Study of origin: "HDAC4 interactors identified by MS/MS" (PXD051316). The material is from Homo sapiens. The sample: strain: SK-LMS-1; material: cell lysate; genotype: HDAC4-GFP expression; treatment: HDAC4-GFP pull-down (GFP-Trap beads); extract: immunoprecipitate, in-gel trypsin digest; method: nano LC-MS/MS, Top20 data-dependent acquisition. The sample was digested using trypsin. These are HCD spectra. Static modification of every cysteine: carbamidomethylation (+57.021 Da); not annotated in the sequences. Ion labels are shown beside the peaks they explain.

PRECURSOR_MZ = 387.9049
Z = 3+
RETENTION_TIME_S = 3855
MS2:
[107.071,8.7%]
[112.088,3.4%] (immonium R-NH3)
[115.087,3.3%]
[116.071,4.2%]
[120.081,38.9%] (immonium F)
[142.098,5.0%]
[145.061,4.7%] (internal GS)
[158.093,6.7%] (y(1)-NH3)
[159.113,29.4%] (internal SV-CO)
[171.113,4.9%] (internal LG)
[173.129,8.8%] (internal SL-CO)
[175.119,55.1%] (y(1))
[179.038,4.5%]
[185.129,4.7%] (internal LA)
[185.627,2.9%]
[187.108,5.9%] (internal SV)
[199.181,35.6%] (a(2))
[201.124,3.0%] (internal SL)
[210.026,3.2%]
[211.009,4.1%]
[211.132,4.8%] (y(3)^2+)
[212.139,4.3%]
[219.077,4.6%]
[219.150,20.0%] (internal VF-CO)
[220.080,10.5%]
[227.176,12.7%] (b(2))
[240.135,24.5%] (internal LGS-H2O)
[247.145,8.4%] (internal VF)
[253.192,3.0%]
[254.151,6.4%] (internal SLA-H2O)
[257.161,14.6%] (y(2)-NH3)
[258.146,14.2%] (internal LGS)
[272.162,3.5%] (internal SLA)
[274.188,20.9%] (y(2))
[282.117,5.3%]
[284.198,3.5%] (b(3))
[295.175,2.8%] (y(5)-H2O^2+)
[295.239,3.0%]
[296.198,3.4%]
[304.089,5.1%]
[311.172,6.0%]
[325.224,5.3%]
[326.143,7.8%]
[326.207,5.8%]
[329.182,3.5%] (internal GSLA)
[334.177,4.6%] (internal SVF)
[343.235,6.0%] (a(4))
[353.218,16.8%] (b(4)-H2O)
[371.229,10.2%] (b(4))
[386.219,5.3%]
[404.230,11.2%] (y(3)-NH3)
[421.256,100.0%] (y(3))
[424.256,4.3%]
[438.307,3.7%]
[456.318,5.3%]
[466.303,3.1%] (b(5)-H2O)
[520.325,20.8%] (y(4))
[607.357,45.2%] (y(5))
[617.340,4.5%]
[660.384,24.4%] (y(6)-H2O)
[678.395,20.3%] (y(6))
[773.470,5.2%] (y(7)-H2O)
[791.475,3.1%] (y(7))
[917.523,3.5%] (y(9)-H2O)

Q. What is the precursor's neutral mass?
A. Take the m/z, subtract 1.00728, multiply what remains by 3, and you get 1160.693 Da.

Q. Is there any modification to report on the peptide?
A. No, none.

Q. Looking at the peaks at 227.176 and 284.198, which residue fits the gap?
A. For a gap of 57.022, the match is glycine (G), with residue mass 57.021.

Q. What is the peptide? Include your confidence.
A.
  LLGSLASVFVR	confident, 99%